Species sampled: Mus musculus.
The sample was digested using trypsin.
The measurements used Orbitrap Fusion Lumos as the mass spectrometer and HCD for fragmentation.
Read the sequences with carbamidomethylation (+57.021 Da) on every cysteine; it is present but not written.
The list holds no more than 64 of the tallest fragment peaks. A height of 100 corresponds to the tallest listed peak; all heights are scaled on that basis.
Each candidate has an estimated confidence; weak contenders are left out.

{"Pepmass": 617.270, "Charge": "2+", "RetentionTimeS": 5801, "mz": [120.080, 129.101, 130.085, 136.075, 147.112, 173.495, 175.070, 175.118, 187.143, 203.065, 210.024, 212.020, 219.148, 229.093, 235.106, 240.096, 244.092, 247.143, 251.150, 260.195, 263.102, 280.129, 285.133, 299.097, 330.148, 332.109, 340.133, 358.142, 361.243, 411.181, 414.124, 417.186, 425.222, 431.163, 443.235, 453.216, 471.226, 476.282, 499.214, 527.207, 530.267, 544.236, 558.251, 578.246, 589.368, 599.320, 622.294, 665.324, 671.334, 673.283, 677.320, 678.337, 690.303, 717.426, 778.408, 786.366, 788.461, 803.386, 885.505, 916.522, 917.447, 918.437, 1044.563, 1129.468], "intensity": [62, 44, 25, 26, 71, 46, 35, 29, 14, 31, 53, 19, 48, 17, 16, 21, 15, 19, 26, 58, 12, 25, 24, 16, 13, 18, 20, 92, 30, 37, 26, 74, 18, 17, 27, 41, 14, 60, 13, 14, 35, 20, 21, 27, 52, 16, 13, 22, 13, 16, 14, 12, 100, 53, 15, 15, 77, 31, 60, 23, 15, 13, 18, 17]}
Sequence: DSNNLCLHFN
Confidence in the match: 0.99
Formula: C51H76N16O18S | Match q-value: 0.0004 | Source protein: Galectin-1 (Lgals1, P16045) | Species: Mus musculus | Neutral mass: 1232.525 Da | Peptide ends: one end was not made by the enzyme
Fragment assignments:
| m/z | ion |
|---|---|
| 120.08 | immonium F |
| 175.07 | a2 |
| 203.07 | b2 |
| 263.10 | y2-NH3 |
| 280.13 | y2 |
| 299.10 | b3-H2O |
| 411.18 | int CLH |
| 414.12 | b4-NH3 |
| 417.19 | y3 |
| 527.21 | b5-NH3 |
| 530.27 | y4 |
| 544.24 | b5 |
| 558.25 | int CLHF |
| 673.28 | y5-NH3 |
| 690.30 | y5 |
| 786.37 | y6-NH3 |
| 803.39 | y6 |